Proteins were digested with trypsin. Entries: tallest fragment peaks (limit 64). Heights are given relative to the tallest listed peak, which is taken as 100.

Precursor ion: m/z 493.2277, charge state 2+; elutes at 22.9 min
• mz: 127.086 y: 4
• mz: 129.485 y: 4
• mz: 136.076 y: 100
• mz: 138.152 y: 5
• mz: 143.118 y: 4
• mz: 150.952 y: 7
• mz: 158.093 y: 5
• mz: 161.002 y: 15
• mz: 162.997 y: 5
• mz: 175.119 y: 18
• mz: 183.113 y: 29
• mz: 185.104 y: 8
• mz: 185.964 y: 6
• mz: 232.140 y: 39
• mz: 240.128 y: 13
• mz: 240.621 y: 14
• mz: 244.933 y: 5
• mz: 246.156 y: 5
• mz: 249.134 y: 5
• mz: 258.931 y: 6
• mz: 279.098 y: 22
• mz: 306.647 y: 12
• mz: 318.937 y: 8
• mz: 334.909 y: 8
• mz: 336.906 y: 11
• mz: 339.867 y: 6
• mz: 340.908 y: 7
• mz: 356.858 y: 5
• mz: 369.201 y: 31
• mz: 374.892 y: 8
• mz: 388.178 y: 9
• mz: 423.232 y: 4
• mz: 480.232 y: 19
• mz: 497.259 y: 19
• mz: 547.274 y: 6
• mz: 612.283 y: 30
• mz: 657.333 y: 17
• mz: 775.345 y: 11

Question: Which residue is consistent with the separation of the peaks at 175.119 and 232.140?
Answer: The gap amounts to 57.021; the matching residue is glycine (G) at residue mass 57.021.

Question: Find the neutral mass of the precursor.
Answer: 984.441 Da, which is the difference m/z − 1.00728 multiplied by 2.

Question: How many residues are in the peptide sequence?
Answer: It has 8 residues.

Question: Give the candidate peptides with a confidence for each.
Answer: (-17.03)-QVYDQHGR
Match confidence: 99%
Alternatives: nothing close

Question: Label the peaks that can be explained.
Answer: imm. Y (136.076); y_2 (232.140); y_3 (369.201); y_5 (612.283); a_2 (183.113); internal-YD (279.098); y_4 (497.259); y_4-NH3 (480.232); y_1 (175.119); y_4-NH3^2+ (240.621); y_5^2+ (306.647); y_6 (775.345); y_6^2+ (388.178); y_4^2+ (249.134); y_1-NH3 (158.093)